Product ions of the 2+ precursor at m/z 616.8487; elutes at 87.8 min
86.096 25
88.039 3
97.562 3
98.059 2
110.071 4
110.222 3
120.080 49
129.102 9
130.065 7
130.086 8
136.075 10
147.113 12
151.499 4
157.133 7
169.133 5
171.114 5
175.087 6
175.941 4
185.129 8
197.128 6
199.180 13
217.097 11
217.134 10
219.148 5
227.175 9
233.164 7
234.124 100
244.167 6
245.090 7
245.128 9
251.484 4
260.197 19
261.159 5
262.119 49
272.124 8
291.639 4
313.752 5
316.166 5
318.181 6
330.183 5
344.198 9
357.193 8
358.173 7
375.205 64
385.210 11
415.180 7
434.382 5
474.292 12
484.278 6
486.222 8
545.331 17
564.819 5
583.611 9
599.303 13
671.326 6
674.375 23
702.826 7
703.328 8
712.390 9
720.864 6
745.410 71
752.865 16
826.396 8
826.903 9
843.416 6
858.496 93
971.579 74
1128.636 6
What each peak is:
147.11: y1
260.20: y2
474.29: y4
545.33: y5
674.38: y6
745.41: y7
858.50: y8
971.58: y9
262.12: b2
375.21: b3
129.10: y1-H2O
130.09: y1-NH3
245.09: b2-NH3
357.19: b3-H2O
358.17: b3-NH3
234.12: a2
157.13: int. LA-CO
171.11: int. AV
185.13: int. LA
199.18: int. LL-CO
227.18: int. LL
233.16: int. FL-CO
261.16: int. FL
272.12: int. AEA
385.21: int. LAEA
415.18: int. EAVD
86.10: Imm-L/I
88.04: Imm-D
120.08: Imm-F
Candidate: NFLLAEAVDLK
Confidence: confident
Close rivals: none close
Modifications: none
Formula: C57H93N13O17
Error: +1.3 ppm
Explained intensity: 73%
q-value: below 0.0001
Precursor neutral mass: 1231.683 Da
Residues whose order the peaks leave open: N1-F2, V8-D9

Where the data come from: The biological material was derived from Toxoplasma gondii ME49. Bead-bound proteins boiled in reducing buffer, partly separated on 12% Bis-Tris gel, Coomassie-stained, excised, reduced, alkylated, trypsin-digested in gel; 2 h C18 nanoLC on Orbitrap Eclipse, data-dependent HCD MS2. Sample details: strain: ME49; extract: in-gel tryptic digest. The digest was prepared with trypsin. Mass spectrometer: Orbitrap Eclipse.